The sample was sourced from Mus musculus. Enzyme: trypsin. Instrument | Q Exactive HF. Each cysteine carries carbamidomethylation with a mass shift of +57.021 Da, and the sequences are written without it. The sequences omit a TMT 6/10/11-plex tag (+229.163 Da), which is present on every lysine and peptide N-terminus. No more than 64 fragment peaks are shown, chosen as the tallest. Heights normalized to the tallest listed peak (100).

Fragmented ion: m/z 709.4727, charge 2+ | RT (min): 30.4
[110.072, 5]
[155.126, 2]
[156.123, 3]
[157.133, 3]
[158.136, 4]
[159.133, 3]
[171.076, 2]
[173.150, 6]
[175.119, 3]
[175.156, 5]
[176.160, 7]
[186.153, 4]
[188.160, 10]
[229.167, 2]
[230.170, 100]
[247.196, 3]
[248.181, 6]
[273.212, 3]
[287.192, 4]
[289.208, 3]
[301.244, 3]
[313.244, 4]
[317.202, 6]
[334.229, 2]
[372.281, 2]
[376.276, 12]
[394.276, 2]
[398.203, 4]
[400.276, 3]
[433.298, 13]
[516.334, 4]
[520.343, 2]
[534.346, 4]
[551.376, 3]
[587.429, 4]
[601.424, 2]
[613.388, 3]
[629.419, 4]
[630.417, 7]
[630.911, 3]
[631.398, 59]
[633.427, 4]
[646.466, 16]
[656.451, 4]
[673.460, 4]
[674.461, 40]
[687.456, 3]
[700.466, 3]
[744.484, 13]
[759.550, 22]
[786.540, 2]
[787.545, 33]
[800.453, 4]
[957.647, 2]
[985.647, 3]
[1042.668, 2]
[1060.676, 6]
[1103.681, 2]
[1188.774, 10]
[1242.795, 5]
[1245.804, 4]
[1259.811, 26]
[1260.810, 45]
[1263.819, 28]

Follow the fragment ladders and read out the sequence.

A precursor at m/z 709.4727 with charge 2+ means a neutral mass of 1416.931 Da.

Beginning at water plus a proton (19.018), read the y ions from the C-terminus:
y1 376.276: +357.258 = K(+229.16)
y2 433.298: +57.022 = G
y3 534.346: +101.048 = T
y4 631.398: +97.052 = P
y5 744.484: +113.086 = L/I
Final y -> MH+: 673.45 = a gap that fits K(+229.16) + S, after taking off the terminal +229.16 (order open)

Starting from a proton (1.007), the b series reads from the N-terminus:
b1 317.202: +316.195 = S with the terminal +229.16
b2 674.461: +357.259 = K(+229.16)
b3 787.545: +113.084 = L/I
b5 985.647: +198.102 = a gap that fits P + T (order open)
b6 1042.668: +57.021 = G
Subtract the last b ion from the whole peptide (MH+, less water): 357.26 = K(+229.16)

The spectrum is assigned to SKLPTGK, calculated mass 1416.927 Da. The mass differences alone cannot distinguish L from I.

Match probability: 99%
Identified fragments:
y1 +K: 376.28
y2 +G: 433.30
y3 +T: 534.35
y4 +P: 631.40
y5 +L: 744.48
y6 2+ +K: 551.38
b1 +S: 317.20
b2 +K: 674.46
b3 +L: 787.55
b5 +PT: 985.65
b6 +G: 1042.67
y3-H2O: 516.33
y4-H2O: 613.39
b2-H2O: 656.45
a1: 289.21
a2: 646.47
a3: 759.55
a5: 957.65
parent-H2O 2+: 700.47
tag ion: 230.17